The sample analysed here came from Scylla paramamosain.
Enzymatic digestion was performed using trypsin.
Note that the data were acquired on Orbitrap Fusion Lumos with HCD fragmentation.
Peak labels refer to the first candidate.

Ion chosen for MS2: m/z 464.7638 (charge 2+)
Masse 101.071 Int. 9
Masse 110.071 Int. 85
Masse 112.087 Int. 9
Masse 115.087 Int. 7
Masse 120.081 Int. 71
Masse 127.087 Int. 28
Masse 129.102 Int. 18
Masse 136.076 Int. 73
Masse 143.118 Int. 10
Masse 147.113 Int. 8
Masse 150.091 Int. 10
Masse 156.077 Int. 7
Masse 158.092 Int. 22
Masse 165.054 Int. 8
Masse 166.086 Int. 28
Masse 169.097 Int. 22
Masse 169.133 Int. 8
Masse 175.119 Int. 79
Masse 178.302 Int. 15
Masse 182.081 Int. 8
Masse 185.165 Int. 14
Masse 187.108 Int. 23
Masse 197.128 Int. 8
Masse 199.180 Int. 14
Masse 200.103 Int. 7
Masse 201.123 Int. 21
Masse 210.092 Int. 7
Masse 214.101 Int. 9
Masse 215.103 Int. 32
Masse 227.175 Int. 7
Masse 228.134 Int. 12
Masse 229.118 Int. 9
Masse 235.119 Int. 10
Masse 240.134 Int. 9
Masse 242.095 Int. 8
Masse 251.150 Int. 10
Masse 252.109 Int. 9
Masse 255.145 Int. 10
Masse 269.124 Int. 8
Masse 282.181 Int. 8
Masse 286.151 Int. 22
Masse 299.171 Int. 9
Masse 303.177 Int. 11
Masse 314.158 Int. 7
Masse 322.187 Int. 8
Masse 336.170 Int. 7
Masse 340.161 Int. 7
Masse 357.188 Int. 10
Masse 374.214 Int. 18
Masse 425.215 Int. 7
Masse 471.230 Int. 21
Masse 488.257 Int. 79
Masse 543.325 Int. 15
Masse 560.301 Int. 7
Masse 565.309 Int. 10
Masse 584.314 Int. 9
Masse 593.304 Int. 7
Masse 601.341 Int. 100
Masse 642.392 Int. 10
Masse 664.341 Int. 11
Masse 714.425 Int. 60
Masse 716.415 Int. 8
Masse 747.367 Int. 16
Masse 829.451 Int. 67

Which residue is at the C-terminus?
Arginine, i.e. R.

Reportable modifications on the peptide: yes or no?
None.

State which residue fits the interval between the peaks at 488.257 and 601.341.
That is a gap of 113.084, so it matches leucine or isoleucine (L/I) (residue mass 113.084).

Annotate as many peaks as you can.
175.119	y1
303.177	y2
374.214	y3
488.257	y4
601.341	y5
714.425	y6
829.451	y7
215.103	b2
158.092	y1-NH3
286.151	y2-NH3
357.188	y3-NH3
471.230	y4-NH3
584.314	y5-NH3
187.108	a2
199.180	internal IL-CO
200.103	internal AQ
201.123	internal DI-CO
227.175	internal IL
228.134	internal LN
229.118	internal DI
299.171	internal LNA
101.071	Q immonium
112.087	R-NH3 immonium

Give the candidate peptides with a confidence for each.
VDILNAQR
Posterior probability: 0.99

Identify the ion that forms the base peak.
m/z 601.341 is labelled y5, which refers to the last 5 residues (LNAQR), charge 1+.

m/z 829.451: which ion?
That's y7 at m/z 829.451, in other words the last 7 residues (DILNAQR), charge 1+.

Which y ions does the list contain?
y1, y2, y3, y4, y5, y6 and y7.